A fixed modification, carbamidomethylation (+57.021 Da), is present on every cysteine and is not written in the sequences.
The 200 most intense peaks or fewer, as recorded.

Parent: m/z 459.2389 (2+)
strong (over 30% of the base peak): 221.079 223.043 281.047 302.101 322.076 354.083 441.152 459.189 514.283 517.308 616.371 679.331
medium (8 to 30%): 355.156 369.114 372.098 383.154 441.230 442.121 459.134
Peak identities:
517.308 → y4
616.371 → y5
302.101 → b3
383.154 → b4-H2O
Peptide candidates:
1. DGEVQTIR: probable, 90%
Calculated mass: 916.4614 Da
Explained intensity: 34%
Bonds covered: 2 of 7
Precursor neutral mass: 916.463 Da

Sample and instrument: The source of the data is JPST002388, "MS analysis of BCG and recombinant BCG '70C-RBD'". The study checks expression of a recombinant fusion protein (MPB70 C-terminal region with the SARS-CoV-2 spike receptor-binding domain) in Mycobacterium bovis BCG. Culture filtrate and cell lysate of parental BCG and recombinant BCG 70C-RBD were separated by SDS-PAGE, and bands near 40 and 60 kDa were analysed by LC-MS/MS. Conditions of this sample: organism: Mycobacterium bovis BCG; medium: Sauton medium; extract: SDS-PAGE gel band, in-gel trypsin digest. The peptides result from digestion with trypsin. MS used: TripleTOF 5600.